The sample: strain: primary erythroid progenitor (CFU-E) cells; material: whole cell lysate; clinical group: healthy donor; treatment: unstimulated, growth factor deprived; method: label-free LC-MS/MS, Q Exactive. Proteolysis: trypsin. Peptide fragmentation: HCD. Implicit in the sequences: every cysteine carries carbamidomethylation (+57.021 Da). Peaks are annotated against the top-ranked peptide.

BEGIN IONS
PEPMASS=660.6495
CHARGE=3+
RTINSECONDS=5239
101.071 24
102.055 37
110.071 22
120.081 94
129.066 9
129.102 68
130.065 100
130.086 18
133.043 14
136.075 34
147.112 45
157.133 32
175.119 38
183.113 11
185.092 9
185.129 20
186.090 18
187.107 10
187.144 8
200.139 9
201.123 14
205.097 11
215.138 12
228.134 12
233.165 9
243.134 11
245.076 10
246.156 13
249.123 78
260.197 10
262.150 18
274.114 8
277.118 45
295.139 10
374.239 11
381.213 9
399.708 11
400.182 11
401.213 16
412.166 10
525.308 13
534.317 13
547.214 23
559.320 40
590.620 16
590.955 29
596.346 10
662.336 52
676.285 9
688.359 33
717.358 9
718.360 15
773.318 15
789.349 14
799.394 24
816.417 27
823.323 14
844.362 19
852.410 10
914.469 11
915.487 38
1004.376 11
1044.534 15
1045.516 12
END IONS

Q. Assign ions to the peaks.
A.
* 147.112 = y1 +K
* 260.197 = y2 +L
* 374.239 = y3 +N
* 559.320 = y5 +GQ
* 688.359 = y6 +E
* 816.417 = y7 +Q
* 915.487 = y8 +V
* 1044.534 = y9 +E
* 852.410 = y15^2+
* 277.118 = b2 +FE
* 676.285 = b6
* 823.323 = b7 +M(ox)
* 129.102 = y1-H2O
* 130.086 = y1-NH3
* 799.394 = y7-NH3
* 399.708 = y7-H2O^2+
* 249.123 = a2
* 400.182 = internal-PSSQ
* 547.214 = internal-PSSQM(ox)
* 101.071 = immonium Q
* 102.055 = immonium E
* 120.081 = immonium F

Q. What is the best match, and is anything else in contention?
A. FEPSSQM(ox)IEVQEGQNLK [very strong]

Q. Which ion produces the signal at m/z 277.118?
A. That's b2 at m/z 277.118, in other words the first 2 residues (FE), charge 1+.

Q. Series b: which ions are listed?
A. b2, b6 and b7.

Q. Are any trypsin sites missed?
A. No site was missed.